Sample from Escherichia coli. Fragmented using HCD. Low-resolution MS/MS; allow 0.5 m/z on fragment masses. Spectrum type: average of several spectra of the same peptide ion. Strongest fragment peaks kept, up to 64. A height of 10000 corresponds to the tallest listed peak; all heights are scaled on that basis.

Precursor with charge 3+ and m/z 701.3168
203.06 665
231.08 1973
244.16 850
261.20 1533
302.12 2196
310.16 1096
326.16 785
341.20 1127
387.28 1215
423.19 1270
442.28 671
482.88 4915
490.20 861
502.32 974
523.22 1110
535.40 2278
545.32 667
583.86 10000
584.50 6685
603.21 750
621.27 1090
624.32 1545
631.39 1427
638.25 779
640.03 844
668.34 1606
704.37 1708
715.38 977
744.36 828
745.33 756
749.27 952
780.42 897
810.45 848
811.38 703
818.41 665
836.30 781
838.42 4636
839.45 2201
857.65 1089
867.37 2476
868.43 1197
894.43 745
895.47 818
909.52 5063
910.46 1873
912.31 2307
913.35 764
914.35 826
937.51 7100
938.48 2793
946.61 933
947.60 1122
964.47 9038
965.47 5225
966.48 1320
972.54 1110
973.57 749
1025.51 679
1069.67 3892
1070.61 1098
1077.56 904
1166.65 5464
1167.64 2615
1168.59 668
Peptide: DDAMGMQYLIPGWTFDNK - 99%
Modifications: none | Elemental formula: C94H136N22O29S2 | Theoretical neutral mass: 2100.9285 Da | Explained intensity: 35% | Protein's organism: Escherichia coli
Labelled peaks:
- 261.20: y2+
- 523.22: y4+
- 624.32: y5+
- 810.45: y6+
- 867.37: y7+
- 964.47: y8+
- 482.88: y8++
- 1077.56: y9+
- 231.08: b2+
- 302.12: b3+
- 490.20: b5+
- 621.27: b6+
- 749.27: b7+
- 912.31: b8+
- 1025.51: b9+
- 244.16: y2-NH3+
- 668.34: y11-H2O++
- 603.21: b6-H2O+
- 894.43: b8-H2O+
- 203.06: a2+
- 868.43: y7+ iso1
- 913.35: b8+ iso1
- 965.47: y8+ iso1